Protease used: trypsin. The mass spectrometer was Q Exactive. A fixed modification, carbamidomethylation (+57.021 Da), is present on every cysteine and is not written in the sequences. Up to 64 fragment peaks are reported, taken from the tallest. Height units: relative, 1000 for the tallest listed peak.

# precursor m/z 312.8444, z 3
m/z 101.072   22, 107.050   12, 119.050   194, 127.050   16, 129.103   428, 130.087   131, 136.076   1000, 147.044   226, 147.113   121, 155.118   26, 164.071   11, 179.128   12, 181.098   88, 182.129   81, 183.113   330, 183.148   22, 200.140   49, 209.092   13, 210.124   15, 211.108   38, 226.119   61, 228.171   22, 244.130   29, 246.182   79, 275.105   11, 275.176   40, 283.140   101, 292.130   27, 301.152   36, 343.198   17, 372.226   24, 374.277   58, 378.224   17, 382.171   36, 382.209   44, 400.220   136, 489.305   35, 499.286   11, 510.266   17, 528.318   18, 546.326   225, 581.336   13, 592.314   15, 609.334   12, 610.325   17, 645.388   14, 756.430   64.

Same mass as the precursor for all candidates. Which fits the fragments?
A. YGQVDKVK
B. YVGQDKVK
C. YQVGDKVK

YQVGDKVK, choice C. How many b and y ions match? 4 for A, 4 for B and 7 for C.

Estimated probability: 99%
Ion assignments:
101.072,Q immonium
129.103,y1-18
130.087,y1-17
136.076,Y immonium
147.113,y1
179.128,y3-17(2+)
228.171,y2-18
244.130,internal DK
246.182,y2
275.105,b2-17
292.130,b2
301.152,internal GDK
343.198,internal DKV
374.277,y3
378.224,y7-18(2+)
400.220,internal VGDK
489.305,y4
528.318,y5-18
546.326,y5
645.388,y6
756.430,y7-17